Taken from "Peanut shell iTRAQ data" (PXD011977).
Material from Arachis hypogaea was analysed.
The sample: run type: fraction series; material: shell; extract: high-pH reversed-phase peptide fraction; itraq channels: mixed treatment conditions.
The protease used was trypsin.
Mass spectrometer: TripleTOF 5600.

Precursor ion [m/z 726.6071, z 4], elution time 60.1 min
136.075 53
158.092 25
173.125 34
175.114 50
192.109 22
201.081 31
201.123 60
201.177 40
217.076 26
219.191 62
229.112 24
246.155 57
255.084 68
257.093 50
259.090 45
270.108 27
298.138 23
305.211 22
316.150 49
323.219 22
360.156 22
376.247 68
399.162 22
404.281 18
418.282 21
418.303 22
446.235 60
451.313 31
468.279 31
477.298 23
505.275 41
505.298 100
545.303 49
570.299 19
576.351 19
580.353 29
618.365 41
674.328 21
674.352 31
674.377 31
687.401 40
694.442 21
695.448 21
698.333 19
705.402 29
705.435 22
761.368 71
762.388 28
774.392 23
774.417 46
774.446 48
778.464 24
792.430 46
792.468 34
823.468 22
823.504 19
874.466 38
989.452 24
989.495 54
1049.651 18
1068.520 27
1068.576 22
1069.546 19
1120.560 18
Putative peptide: [iTRAQ8plex]-AELSSFEAESLSDLMDLSEVAEAR
P(correct): 99%
Bond coverage: 12 of 23
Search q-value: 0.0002
Species: Arachis hypogaea
Neutral mass: 2902.399 Da
Order not fixed by the main ion series: F6-M15, A21-E22, A23-R24
Fragment annotation: y1-NH3 158.092, y2 246.155, internal LSD-H2O 298.138, intact tag 305.211, internal LSD 316.150, internal DLM 360.156, b1 376.247, y4 446.235, a2 477.298, b2 505.298, y5 545.303, b3 618.365, y6 674.352, b4-H2O 687.401, b4 705.402, y7 761.368, b5-H2O 774.417, b5 792.430, y8 874.466, y9 989.495